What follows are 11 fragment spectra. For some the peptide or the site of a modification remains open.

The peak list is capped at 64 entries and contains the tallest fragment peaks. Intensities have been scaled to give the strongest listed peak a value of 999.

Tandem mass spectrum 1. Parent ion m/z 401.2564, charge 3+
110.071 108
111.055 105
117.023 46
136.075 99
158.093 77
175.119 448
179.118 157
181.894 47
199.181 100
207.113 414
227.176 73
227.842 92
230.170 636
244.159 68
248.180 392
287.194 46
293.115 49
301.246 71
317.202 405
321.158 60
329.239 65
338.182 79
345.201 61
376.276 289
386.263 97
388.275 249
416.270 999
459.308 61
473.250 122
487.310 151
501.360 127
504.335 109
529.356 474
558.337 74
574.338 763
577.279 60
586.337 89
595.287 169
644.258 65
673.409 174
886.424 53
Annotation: y(1)+ +K(+229.16) 376.276, y(2)+ +T(-18.01) 459.308, y(3)+ +D 574.338, y(4)+ +V 673.409, b(1)+ +(+229.16)-S 317.202, b(2)+ +V 416.270, b(3)+ +I 529.356, a(2)+ 388.275, a(3)+ 501.360, intact tag 230.170
Candidate sequences:
* (+229.16)-SVIVDT(-18.01)K(+229.16), 60%
* (+229.16)-SVIVD(-18.01)TK(+229.16), 25%

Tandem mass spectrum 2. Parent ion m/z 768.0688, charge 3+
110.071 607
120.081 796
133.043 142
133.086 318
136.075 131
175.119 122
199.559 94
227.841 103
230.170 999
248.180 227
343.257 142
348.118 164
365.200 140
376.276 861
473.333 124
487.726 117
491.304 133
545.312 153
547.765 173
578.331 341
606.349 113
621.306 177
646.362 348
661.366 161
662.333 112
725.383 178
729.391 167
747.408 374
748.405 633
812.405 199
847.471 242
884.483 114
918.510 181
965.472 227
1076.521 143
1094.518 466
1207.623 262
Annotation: y(1)+ +K(+229.16) 376.276, y(2)+ +D 491.304, y(3)+ +S 578.331, y(5)+ +SM(+15.99) 812.405, b(3)+ +(+229.16)-DSI 545.312, b(4)+ +T 646.362, b(5)+ +T 747.408, b(6)+ +W(+31.99) 965.472, b(7)+ +E 1094.518, y(5)-CH4SO+ 748.405, y(6)-CH4SO+ 847.471, y(7)-CH4SO+ 918.510, b(5)-H2O+ 729.391, b(7)-H2O+ 1076.521, intact tag 230.170
Candidate sequences:
* (+229.16)-DSITTW(+31.99)EILAVSM(+15.99)SDK(+229.16), 90%
Molecular formula: C94[13C]8H166N20[15N]2O35S; Error: +1.3 ppm; Explained intensity: 55%; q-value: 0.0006; Organism: Homo sapiens

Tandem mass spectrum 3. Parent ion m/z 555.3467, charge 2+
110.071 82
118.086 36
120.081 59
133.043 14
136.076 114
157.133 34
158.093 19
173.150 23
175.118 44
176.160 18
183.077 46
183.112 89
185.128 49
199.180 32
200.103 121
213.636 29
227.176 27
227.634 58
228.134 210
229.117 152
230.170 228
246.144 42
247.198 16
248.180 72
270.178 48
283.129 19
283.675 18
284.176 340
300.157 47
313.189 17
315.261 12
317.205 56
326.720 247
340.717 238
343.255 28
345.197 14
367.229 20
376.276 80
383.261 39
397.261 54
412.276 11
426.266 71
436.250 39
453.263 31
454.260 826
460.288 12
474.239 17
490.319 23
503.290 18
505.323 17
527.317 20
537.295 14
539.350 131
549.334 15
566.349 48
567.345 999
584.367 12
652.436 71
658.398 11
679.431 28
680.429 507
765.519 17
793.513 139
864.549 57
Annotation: y(1)+ +V 118.086, y(2)+ +Q 246.144, b(1)+ +(+229.16)-S 317.205, b(2)+ +H 454.260, b(3)+ +L 567.345, b(4)+ +I 680.429, b(4)++ 340.717, b(5)+ +I 793.513, b(5)++ 397.261, b(6)+ +A 864.549, y(2)-H2O+ 228.134, y(2)-NH3+ 229.117, y(3)-NH3+ 300.157, b(2)-H2O+ 436.250, b(3)-H2O+ 549.334, a(2)+ 426.266, a(3)+ 539.350, a(4)+ 652.436, a(5)+ 765.519, int(IA-CO) 157.133, int(IA) 185.128, int(LI-CO) 199.180, int(AQ) 200.103, int(LI) 227.176, int(IAQ) 313.189, immonium H 110.071, intact tag 230.170
Candidate sequences:
* (+229.16)-SHLIIAQV, 99%
Molecular formula: C48[13C]4H89N12[15N]O13; Error: -1.7 ppm; Explained intensity: 71%; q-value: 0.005; Organism: Homo sapiens; Specificity: one end was not made by the enzyme

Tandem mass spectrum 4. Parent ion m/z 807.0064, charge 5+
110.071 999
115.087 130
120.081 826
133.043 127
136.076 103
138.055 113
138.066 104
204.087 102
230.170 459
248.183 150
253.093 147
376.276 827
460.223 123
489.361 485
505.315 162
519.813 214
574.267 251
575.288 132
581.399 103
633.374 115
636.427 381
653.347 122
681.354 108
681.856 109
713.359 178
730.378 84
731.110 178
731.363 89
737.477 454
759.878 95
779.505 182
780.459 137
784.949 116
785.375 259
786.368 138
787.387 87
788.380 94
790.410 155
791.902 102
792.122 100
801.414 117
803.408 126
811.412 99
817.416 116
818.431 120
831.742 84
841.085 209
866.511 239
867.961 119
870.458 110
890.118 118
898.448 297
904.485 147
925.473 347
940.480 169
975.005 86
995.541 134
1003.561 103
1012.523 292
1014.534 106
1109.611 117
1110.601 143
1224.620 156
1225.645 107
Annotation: y(1)+ +K(+229.16) 376.276, y(2)+ +L 489.361, y(3)+ +F 636.427, y(4)+ +T 737.477, y(5)+ +E 866.511, y(7)+ +NE 1109.611, y(8)+ +D 1224.620, y(9)++ +H 681.354, y(11)++ +AF 790.410, y(23)+++ 1012.523, b(2)+ +(+229.16)-DD 460.223, b(3)+ +N 574.267, b(5)+ +PN 785.375, b(6)+ +L 898.448, a(6)+ 870.458, p-NH3^5 803.408, int(HD) 253.093, immonium H 110.071, immonium F 120.081, immonium C(cam) 133.043, intact tag 230.170, y(9)++ 13C 681.856
Candidate sequences:
* (+229.16)-DDNPNLPRLVRPEVDVMC(+57.02)TAFHDNEETFLK(+229.16) at M+1, 60%
* (+229.16)-DDNPNLPRLVRPEVDVMC(+57.02)TAFHDN(+0.98)EETFLK(+229.16), 25%
Organism: Homo sapiens

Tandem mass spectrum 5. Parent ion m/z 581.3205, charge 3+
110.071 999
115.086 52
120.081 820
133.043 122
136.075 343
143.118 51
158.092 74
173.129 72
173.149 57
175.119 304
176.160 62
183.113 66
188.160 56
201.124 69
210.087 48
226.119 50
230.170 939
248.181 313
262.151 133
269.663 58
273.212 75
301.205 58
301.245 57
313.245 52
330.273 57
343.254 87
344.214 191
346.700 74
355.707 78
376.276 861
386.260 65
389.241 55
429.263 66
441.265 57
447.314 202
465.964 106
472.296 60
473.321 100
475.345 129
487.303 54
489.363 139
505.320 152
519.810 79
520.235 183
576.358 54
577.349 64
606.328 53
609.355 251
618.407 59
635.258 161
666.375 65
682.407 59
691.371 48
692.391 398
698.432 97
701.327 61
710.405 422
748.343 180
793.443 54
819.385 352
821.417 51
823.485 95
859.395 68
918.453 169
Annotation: y(1)+ +R 175.119, y(2)+ +S 262.151, y(4)+ +EE 520.235, y(5)+ +D 635.258, y(6)+ +I 748.343, y(7)+ +A 819.385, y(8)+ +V 918.453, b(2)+ +(+229.16)-GG 344.214, b(3)+ +P 441.265, b(5)+ +PA 609.355, b(6)+ +T 710.405, b(7)+ +I 823.485, y(1)-NH3+ 158.092, b(6)-H2O+ 692.391, a(6)+ 682.407, intact tag 230.170
Candidate sequences:
* (+229.16)-GGPPATIVAIDEESR at M+1, 90%
Molecular formula: C72[13C]4H126N19[15N]O26; Explained intensity: 38%; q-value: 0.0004; Organism: Homo sapiens

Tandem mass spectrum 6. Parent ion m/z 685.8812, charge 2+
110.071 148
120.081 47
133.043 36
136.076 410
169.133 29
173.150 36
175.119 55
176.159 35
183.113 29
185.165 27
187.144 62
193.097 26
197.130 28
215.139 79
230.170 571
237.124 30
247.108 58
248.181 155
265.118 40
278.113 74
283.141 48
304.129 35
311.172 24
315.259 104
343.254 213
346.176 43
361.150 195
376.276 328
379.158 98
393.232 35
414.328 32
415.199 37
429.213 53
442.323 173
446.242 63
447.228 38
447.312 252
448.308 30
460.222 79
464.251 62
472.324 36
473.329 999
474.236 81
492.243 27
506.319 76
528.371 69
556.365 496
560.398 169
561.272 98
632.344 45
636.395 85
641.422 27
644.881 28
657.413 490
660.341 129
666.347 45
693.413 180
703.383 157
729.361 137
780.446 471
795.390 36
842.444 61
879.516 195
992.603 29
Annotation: y(1)+ +K(+229.16) 376.276, y(2)+ +P 473.329, y(3)+ +Y 636.395, y(4)+ +G 693.413, y(5)+ +S 780.446, y(6)+ +V 879.516, y(7)+ +L 992.603, b(3)+ +GGY 278.113, b(4)+ +T 379.158, b(5)+ +L 492.243, b(4)-H2O+ 361.150, b(5)-H2O+ 474.236, b(7)-H2O+ 660.341, a(5)+ 464.251, int(TL-CO) 187.144, int(TL-H2O) 197.130, int(TL) 215.139, int(YT-CO) 237.124, int(YT-H2O) 247.108, int(YT) 265.118, immonium Y 136.076, intact tag 230.170
Candidate sequences:
* GGYTLVSGYPK(+229.16), 99%
Molecular formula: C61[13C]4H100N13[15N]O18; Error: +2.5 ppm; Explained intensity: 52%; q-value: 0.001; Organism: Homo sapiens

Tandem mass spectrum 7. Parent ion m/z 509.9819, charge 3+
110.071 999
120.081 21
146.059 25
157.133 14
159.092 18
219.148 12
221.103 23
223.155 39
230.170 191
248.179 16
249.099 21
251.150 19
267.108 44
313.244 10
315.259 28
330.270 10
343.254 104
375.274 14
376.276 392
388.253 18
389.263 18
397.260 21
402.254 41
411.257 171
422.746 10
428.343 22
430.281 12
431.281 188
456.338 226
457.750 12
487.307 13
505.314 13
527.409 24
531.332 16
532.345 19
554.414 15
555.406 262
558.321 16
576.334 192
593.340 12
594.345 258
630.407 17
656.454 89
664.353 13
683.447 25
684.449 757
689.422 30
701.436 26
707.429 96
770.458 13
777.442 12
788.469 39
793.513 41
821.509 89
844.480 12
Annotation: y(1)+ +K(+229.16) 376.276, y(2)+ +W(+31.99) 594.345, y(3)+ +I 707.429, y(4)+ +H 844.480, y(4)++ 422.746, y(7)++ +LVE 593.340, b(1)+ +(+229.16)-L 343.254, b(2)+ +L 456.338, b(3)+ +V 555.406, b(4)+ +E 684.449, b(5)+ +H 821.509, b(5)++ 411.257, y(2)-H2O+ 576.334, y(3)-H2O+ 689.422, b(5)-H2O++ 402.254, a(1)+ 315.259, a(2)+ 428.343, a(3)+ 527.409, a(4)+ 656.454, a(5)+ 793.513, int(HI-CO) 223.155, int(EH-H2O) 249.099, int(HI) 251.150, int(EH) 267.108, immonium H 110.071, immonium W 159.092, intact tag 230.170
Candidate sequences:
* (+229.16)-LLVEHIW(+31.99)K(+229.16), 90%
Molecular formula: C67[13C]8H120N14[15N]2O17; Error: +0.8 ppm; Explained intensity: 87%; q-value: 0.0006; Organism: Homo sapiens

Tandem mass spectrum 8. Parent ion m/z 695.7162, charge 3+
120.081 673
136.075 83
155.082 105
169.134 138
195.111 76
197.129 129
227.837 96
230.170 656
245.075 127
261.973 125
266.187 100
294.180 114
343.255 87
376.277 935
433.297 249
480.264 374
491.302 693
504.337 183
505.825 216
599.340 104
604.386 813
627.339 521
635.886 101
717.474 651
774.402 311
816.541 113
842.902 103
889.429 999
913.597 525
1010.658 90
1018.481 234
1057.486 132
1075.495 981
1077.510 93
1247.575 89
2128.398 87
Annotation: y(1)+ +K(+229.16) 376.277, y(2)+ +D 491.302, y(3)+ +L 604.386, y(4)+ +L 717.474, y(5)+ +V 816.541, y(6)+ +P 913.597, y(7)+ +P 1010.658, y(7)++ 505.825, b(2)+ +(+229.16)-SY 480.264, b(3)+ +F 627.339, b(4)+ +F 774.402, b(5)+ +D 889.429, b(6)+ +E 1018.481, b(7)+ +G 1075.495, y(3)-NH3++ 294.180, b(7)-H2O+ 1057.486, a(3)+ 599.340, int(GP) 155.082, int(PV-CO) 169.134, int(PP) 195.111, int(PV) 197.129, int(DE) 245.075, immonium F 120.081, immonium Y 136.075, intact tag 230.170
Candidate sequences:
* (+229.16)-SYFFDEGPPVLLDK(+229.16), 99%
Molecular formula: C94[13C]8H151N17[15N]2O27; Error: +1.5 ppm; Explained intensity: 88%; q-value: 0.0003; Organism: Homo sapiens; Specificity: one end was not made by the enzyme

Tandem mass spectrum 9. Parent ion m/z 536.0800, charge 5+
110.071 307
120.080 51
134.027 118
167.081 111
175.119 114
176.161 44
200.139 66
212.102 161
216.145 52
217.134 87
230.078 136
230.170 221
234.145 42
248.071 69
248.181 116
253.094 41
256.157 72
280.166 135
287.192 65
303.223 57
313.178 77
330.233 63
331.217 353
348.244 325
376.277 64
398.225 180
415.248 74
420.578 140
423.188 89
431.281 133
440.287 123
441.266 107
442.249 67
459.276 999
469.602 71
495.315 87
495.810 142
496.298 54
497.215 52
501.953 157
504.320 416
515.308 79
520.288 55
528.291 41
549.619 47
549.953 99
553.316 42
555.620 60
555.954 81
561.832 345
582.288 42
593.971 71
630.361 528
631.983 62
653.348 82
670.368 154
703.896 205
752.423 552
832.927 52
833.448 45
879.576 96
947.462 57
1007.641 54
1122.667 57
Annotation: y(1)+ +R 175.119, y(5)+ 879.576, y(5)++ 440.287, y(6)+ +Q 1007.641, y(6)++ 504.320, y(7)+ +D 1122.667, y(7)++ 561.832, y(8)++ +H 630.361, y(8)+++ 420.578, y(9)++ +F 703.896, y(9)+++ 469.602, y(10)++ +P 752.423, y(10)+++ 501.953, y(13)++ +DN(+0.98)C(+57.02) 947.462, y(13)+++ 631.983, b(1)+ +(+229.16)-T 331.217, b(2)+ +Q 459.276, b(4)+ +PN 670.368, y(6)-NH3++ 495.810, y(7)-NH3++ 553.316, b(2)-H2O+ 441.266, b(2)-NH3+ 442.249, b(4)-NH3+ 653.348, a(1)+ 303.223, a(2)+ 431.281, int(PN) 212.102, int(HD) 253.094, int(PFHD) 497.215, immonium H 110.071, immonium F 120.080, intact tag 230.170
Candidate sequences:
* (+229.16)-TQPNLDN(+0.98)C(+57.02)PFHDQPHLK(+229.16)R, 95%
Molecular formula: C111[13C]8H184N32[15N]2O34S; Error: -0.3 ppm; Explained intensity: 68%; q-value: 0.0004; Organism: Homo sapiens

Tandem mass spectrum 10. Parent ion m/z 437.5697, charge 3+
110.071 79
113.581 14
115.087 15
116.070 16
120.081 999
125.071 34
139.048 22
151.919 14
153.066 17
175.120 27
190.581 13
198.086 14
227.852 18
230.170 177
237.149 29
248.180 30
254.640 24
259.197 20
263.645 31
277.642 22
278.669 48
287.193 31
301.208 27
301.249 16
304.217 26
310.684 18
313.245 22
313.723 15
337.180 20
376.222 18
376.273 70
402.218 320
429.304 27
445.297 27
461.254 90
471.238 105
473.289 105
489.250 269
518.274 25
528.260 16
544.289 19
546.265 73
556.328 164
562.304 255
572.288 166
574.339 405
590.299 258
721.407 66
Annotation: y(1)+ +K(+229.16) 376.273, y(2)+ +S(-18.01) 445.297, y(3)+ +E 574.339, y(4)+ +F 721.407, b(1)+ +(+229.16)-G 287.193, b(2)+ +D 402.218, b(3)+ +S 489.250, b(4)+ +T 590.299, y(3)-H2O+ 556.328, y(3)-H2O++ 278.669, b(3)-H2O+ 471.238, b(4)-H2O+ 572.288, a(1)+ 259.197, a(3)+ 461.254, a(4)+ 562.304, immonium F 120.081, intact tag 230.170
Candidate sequences:
* (+229.16)-GDSTFES(-18.01)K(+229.16), 60%
* (+229.16)-GDSTFE(-18.01)SK(+229.16), 30%
Organism: Homo sapiens

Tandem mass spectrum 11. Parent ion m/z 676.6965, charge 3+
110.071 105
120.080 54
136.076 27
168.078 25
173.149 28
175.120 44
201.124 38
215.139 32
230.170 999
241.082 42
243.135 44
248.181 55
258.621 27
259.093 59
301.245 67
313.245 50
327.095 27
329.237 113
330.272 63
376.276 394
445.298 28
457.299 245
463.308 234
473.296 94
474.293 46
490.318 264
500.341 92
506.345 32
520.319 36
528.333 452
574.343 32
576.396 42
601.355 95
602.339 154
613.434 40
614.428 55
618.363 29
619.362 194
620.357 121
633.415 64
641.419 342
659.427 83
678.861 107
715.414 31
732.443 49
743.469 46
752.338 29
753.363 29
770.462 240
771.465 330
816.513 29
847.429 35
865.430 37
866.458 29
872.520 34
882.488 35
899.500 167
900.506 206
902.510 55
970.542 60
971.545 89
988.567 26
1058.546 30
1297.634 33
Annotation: no ion series assigned
Candidate sequences: not identified

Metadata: Taxonomy: Homo sapiens. Sample conditions: material: vitreous humor. The proteins underwent trypsin digestion. Data were collected with HCD fragmentation on Orbitrap Exploris 480.